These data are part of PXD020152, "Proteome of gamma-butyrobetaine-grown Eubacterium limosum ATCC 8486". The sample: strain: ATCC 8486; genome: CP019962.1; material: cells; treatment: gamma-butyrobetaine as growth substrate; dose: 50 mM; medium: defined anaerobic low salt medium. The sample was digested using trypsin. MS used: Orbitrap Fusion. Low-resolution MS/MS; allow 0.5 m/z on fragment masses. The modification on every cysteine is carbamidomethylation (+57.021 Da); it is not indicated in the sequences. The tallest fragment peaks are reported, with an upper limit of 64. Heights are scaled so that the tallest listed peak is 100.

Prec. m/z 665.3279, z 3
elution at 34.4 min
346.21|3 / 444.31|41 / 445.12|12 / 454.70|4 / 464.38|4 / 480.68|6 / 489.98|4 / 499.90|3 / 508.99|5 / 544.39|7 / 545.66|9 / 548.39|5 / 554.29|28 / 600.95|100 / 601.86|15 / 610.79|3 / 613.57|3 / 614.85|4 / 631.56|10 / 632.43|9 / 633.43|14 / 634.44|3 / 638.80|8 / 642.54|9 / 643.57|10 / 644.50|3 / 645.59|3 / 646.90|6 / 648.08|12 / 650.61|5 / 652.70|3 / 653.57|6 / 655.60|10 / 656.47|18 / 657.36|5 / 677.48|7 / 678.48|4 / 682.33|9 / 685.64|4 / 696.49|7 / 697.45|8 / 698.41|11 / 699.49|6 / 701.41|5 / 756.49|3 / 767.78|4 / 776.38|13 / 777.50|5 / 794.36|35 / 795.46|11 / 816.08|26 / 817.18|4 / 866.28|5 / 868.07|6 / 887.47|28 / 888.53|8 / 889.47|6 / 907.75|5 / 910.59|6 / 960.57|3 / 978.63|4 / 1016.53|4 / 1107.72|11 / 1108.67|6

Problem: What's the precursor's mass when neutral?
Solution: M = (m/z − 1.00728) × 3 = 1992.962 Da.

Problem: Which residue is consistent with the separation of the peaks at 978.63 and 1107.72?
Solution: The gap amounts to 129.09; the matching residue is glutamate (E) at residue mass 129.04.

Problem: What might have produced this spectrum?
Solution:
1) EAYPYGLLAEPLENCVR (confidence 99%)

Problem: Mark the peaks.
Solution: 346.21 [b3-H2O], 444.31 [y7^2], 508.99 [y8^2], 544.39 [y9^2], 548.39 [y4], 554.29 [b10^2], 600.95 [y10^2], 776.38 [b7-H2O], 777.50 [b7-H2O+i], 794.36 [b7], 795.46 [b7+i], 816.08 [y14^2], 887.47 [y7], 888.53 [y7+i], 910.59 [b16^2], 978.63 [b9], 1016.53 [y8], 1107.72 [b10], 1108.67 [b10+i]

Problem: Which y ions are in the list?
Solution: y4, y7, y8, y9, y10 and y14.

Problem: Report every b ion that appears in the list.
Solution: b7, b9, b10 and b16.